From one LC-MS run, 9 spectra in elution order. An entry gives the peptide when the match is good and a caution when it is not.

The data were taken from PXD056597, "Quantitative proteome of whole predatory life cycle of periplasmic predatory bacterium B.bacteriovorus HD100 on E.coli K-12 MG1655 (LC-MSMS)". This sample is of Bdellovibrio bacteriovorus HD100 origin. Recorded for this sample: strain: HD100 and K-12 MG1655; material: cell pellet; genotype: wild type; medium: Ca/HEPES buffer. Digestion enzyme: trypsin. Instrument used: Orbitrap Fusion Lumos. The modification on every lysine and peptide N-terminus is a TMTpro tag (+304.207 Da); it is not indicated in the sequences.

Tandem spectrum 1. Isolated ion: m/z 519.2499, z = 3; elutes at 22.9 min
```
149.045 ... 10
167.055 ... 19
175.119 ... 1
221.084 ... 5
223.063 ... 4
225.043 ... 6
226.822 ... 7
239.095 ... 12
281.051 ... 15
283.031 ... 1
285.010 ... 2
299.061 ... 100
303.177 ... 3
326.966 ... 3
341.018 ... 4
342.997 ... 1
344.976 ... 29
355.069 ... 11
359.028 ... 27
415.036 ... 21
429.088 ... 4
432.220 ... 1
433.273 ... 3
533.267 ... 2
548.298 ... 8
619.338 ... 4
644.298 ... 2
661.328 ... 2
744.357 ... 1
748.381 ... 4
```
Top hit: QDAEM[Oxidation]QTEQR [0.90]
Ions assigned:
175.119  y(1)
303.177  y(2)
432.220  y(3)
433.273  b(1)
533.267  y(4)
548.298  b(2)
619.338  b(3)
644.298  y(5)-NH3
661.328  y(5)
748.381  b(4)

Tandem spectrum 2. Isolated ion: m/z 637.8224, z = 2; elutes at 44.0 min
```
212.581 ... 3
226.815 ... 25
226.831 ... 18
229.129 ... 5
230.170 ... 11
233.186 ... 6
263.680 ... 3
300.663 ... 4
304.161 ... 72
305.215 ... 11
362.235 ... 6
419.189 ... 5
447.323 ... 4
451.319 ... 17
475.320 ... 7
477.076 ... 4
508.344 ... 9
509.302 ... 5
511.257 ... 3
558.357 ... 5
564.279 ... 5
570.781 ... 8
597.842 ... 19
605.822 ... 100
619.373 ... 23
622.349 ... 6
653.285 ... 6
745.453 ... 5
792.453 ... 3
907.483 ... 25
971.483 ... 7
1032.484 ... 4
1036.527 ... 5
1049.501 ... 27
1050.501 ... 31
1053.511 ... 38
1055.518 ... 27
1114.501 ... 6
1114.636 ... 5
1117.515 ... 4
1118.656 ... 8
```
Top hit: GLM[Oxidation]AYDER [0.99]
Ions assigned:
304.161  y(2)
305.215  tag ion
362.235  b(1)
419.189  y(3)
447.323  a(2)
475.320  b(2)
558.357  b(3)-CH4SO
605.822  precursor-CH4SO 2+
622.349  b(3)
653.285  y(5)
792.453  b(5)-CH4SO
907.483  b(6)-CH4SO
971.483  b(6)
1036.527  b(7)-CH4SO

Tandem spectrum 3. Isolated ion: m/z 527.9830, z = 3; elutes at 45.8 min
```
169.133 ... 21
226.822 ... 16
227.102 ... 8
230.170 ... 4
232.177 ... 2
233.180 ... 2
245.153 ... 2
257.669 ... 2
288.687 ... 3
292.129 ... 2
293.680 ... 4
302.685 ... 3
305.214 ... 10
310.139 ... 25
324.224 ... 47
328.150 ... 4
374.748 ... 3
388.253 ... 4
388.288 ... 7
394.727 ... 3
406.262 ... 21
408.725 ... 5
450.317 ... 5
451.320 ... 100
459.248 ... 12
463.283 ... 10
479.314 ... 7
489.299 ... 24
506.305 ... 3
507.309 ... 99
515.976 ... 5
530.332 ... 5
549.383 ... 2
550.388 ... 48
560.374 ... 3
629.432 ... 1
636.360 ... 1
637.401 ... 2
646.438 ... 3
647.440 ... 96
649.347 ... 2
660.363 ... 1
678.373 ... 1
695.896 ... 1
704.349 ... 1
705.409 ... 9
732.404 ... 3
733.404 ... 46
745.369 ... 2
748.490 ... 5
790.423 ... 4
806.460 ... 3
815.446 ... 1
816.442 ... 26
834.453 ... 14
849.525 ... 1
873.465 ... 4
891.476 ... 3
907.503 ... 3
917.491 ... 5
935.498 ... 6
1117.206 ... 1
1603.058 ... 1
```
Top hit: TTPETTPVK [0.99]
Ions assigned:
227.102  int. PE
305.214  tag ion
310.139  int. TPE-H2O
324.224  y(3) 2+
328.150  int. TPE
374.748  y(4) 2+
406.262  b(1)
451.320  y(1)
479.314  a(2)
489.299  b(2)-H2O
507.309  b(2)
550.388  y(2)
629.432  y(3)-H2O
647.440  y(3)
705.409  a(4)
733.404  b(4)
748.490  y(4)
806.460  a(5)
816.442  b(5)-H2O
834.453  b(5)
907.503  a(6)
917.491  b(6)-H2O
935.498  b(6)

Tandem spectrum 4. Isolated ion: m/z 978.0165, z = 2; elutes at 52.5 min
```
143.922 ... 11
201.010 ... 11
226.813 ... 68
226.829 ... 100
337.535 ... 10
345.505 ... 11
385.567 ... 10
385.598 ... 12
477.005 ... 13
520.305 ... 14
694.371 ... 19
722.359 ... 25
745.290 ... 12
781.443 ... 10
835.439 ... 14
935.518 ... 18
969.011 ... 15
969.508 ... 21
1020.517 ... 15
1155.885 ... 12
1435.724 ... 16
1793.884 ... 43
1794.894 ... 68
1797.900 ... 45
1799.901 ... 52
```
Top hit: SQSSLQGQIGTQNFR [0.55] or SQSSLQGQLGTQNFR [0.35]
I/L variants: identical fragment masses.
Ions assigned, taking the likeliest candidate:
520.305  b(2)
694.371  b(4)
722.359  y(6)
835.439  y(7)
935.518  b(6)
969.011  precursor-H2O 2+
969.508  precursor-NH3 2+
1020.517  y(9)
1435.724  y(13)

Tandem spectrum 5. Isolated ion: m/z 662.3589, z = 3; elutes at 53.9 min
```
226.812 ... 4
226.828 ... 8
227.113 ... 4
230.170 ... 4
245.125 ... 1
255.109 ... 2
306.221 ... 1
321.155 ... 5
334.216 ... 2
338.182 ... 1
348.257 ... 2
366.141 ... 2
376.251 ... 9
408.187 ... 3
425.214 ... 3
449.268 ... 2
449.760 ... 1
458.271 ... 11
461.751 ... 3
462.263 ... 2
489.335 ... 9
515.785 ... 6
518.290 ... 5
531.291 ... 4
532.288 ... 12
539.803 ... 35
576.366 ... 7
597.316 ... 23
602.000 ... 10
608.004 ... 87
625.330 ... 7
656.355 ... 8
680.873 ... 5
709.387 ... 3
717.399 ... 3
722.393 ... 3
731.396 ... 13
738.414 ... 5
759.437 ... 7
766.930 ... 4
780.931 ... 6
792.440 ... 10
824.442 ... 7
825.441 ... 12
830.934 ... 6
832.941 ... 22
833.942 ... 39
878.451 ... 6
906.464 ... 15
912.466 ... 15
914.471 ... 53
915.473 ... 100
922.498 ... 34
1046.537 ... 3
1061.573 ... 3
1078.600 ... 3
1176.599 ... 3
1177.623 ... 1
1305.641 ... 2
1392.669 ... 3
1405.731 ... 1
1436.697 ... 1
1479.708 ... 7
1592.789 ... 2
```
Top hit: AISSEDRPSLTVSRY [0.99]
Ions assigned:
321.155  y(2)-NH3
338.182  y(2)
348.257  a(1)
376.251  b(1)
408.187  y(3)-NH3
425.214  y(3)
461.751  y(8) 2+
489.335  b(2)
531.291  y(9)-NH3 2+
532.288  b(7) 2+
539.803  y(9) 2+
576.366  b(3)
597.316  y(10) 2+
625.330  y(5)
656.355  precursor-H2O 3+
680.873  b(10) 2+
722.393  b(11)-H2O 2+
731.396  b(11) 2+
738.414  y(6)
780.931  b(12) 2+
792.440  b(5)
824.442  b(13) 2+
825.441  y(7)
922.498  y(8)
1046.537  b(7)-NH3
1061.573  y(9)-NH3
1078.600  y(9)
1176.599  y(10)-NH3
1305.641  y(11)-NH3
1392.669  y(12)-NH3
1479.708  y(13)-NH3
1592.789  y(14)-NH3

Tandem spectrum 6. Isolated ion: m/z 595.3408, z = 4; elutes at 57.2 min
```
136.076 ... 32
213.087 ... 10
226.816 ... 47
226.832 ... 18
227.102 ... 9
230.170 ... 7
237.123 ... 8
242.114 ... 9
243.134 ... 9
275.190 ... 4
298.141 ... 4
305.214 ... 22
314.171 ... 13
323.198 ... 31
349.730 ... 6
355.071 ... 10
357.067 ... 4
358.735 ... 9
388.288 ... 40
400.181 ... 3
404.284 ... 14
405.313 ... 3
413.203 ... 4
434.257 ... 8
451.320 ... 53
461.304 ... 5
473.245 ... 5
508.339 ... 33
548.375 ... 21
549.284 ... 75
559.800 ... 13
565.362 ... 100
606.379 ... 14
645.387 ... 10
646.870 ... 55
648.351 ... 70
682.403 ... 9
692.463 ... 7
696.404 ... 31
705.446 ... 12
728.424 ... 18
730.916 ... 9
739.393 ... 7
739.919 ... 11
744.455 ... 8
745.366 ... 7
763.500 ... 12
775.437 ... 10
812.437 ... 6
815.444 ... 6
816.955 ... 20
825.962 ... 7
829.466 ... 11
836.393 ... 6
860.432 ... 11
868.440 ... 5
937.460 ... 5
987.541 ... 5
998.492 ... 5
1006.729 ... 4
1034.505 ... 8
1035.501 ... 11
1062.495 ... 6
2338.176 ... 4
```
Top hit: EDVPDKVSATYGGK [0.99]
Ions assigned:
136.076  Y immonium
213.087  int. PD
305.214  tag ion
434.257  b(1)
451.320  y(1)
508.339  y(2)
549.284  b(2)
565.362  y(3)
645.387  int. PDK
646.870  b(6) 2+
648.351  b(3)
696.404  b(7) 2+
728.424  y(4)
730.916  b(8)-H2O 2+
739.919  b(8) 2+
744.455  int. VPDK
775.437  b(9) 2+
816.955  b(10)-H2O 2+
825.962  b(10) 2+
829.466  y(5)
860.432  b(5)
987.541  y(7)

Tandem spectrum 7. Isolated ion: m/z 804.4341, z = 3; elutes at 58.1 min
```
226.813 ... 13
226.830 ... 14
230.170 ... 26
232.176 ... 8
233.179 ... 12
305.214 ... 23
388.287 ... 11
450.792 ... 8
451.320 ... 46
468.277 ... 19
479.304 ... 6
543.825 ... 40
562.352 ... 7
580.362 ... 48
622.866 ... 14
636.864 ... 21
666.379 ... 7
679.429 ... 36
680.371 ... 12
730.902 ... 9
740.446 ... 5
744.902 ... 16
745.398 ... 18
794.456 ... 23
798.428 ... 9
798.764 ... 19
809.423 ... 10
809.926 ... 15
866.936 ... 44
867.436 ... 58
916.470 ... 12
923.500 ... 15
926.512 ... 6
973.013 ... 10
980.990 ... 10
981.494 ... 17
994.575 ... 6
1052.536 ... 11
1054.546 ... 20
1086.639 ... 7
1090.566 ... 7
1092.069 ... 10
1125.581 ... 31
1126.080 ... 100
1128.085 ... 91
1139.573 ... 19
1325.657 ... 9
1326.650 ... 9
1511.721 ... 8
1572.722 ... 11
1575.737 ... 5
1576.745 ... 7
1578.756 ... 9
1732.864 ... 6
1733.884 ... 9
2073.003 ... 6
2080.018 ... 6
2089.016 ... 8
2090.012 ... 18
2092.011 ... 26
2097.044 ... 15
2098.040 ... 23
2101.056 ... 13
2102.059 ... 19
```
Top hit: YKGEWSEEDVEK [0.99]
Ions assigned:
305.214  tag ion
450.792  b(2) 2+
451.320  y(1)
468.277  b(1)
479.304  b(3) 2+
543.825  b(4) 2+
562.352  y(2)-H2O
580.362  y(2)
636.864  b(5) 2+
679.429  y(3)
744.902  b(7) 2+
745.398  b(7) 2+ iso1
794.456  y(4)
798.428  precursor-H2O 3+
798.764  precursor-NH3 3+
809.423  b(8) 2+
809.926  b(8) 2+ iso1
866.936  b(9) 2+
867.436  b(9) 2+ iso1
916.470  b(10) 2+
923.500  y(5)
980.990  b(11) 2+
981.494  b(11) 2+ iso1
1052.536  y(6)
1086.639  b(4)
1139.573  y(7)
1325.657  y(8)
1326.650  y(8) iso1
1511.721  y(10)
1732.864  b(9)

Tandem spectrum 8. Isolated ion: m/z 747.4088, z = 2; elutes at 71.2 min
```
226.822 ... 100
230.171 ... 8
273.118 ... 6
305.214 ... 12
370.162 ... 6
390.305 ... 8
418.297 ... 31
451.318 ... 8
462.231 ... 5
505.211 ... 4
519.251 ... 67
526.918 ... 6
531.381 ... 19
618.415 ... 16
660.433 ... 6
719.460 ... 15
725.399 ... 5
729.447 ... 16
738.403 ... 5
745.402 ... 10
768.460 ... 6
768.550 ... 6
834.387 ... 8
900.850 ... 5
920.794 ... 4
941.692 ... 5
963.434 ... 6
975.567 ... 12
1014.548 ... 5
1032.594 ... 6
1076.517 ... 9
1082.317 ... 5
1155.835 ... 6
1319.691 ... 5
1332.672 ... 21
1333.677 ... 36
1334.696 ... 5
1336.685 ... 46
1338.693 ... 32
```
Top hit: LLESIDGATDR [0.99]
Ions assigned:
273.118  y(2)-NH3
305.214  tag ion
390.305  a(1)
418.297  b(1)
462.231  y(4)
519.251  y(5)
531.381  b(2)
729.447  b(4)-H2O
738.403  precursor-H2O 2+
834.387  y(8)
963.434  y(9)
975.567  b(6)
1032.594  b(7)
1076.517  y(10)
1319.691  b(10)

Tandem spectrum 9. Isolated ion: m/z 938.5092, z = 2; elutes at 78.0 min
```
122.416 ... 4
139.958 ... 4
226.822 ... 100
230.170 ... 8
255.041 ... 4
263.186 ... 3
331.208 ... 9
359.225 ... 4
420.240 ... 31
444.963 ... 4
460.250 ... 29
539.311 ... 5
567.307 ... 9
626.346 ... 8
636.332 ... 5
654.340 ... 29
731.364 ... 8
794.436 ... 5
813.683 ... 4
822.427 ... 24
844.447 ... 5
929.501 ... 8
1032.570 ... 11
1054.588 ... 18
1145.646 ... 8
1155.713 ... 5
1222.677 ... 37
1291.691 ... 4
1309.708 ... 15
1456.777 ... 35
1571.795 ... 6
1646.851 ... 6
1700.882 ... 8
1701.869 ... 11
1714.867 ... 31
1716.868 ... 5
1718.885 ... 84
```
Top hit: DFSPAPIIGVDEVGR [0.99]
Ions assigned:
331.208  y(3)
420.240  b(1)
460.250  y(4)
539.311  a(2)
567.307  b(2)
626.346  a(3)
636.332  b(3)-H2O
654.340  b(3)
731.364  y(7)
794.436  a(5)
822.427  b(5)
844.447  y(8)
929.501  precursor-H2O 2+
1032.570  b(7)
1054.588  y(10)
1145.646  b(8)
1222.677  y(12)
1291.691  y(13)-H2O
1309.708  y(13)
1456.777  y(14)